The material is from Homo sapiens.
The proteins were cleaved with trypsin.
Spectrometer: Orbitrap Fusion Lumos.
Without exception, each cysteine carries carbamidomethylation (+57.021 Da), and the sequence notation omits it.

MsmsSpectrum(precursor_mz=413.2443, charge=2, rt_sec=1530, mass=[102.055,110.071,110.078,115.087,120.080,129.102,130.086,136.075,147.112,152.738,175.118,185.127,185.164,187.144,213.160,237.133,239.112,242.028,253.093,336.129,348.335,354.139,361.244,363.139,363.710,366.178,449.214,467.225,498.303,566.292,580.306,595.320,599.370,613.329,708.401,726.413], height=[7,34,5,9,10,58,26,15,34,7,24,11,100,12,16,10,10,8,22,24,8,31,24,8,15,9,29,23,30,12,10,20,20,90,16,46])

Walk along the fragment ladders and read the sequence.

The 2+ precursor at m/z 413.2443 corresponds to a neutral mass of 824.474 Da.

y ladder, starting at 19.018 for water plus a proton, read from the C-terminus:
y1 147.112: +128.094 = K
y3 361.244: +214.132 = a gap (could be L/I + T, in either order)
y4 498.303: +137.059 = H
y5 613.329: +115.026 = D
y6 726.413: +113.084 = L/I
Step from the last y ion to MH+: 99.07 = V

b ladder (N-terminus first), start = proton (1.007):
b2 213.160: +212.153 = a gap (could be L/I + V, in either order)
b ion 566.292: +353.132 = an open gap
Gap between the last b ion and the whole peptide (MH+, less water): 241.18 = a gap (could be K + L/I, in either order)

The complement of y 361.244 lies 101.05 from b 566.292: T
The complement of y 147.112 lies 113.08 from b 566.292: L/I

The peptide VIDHTIK is the match, with a theoretical mass of 824.476 Da. The ladders do not distinguish L from I.

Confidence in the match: 0.99
Fragment annotation: 110.071 -> imm H, 129.102 -> y1-H2O, 130.086 -> y1-NH3, 147.112 -> y1, 185.164 -> a2, 213.160 -> b2, 239.112 -> internal-HT, 253.093 -> internal-DH, 336.129 -> internal-DHT-H2O, 354.139 -> internal-DHT, 361.244 -> y3, 363.710 -> y6²⁺, 366.178 -> internal-IDH, 467.225 -> internal-IDHT, 498.303 -> y4, 566.292 -> b5, 595.320 -> y5-H2O, 613.329 -> y5, 708.401 -> y6-H2O, 726.413 -> y6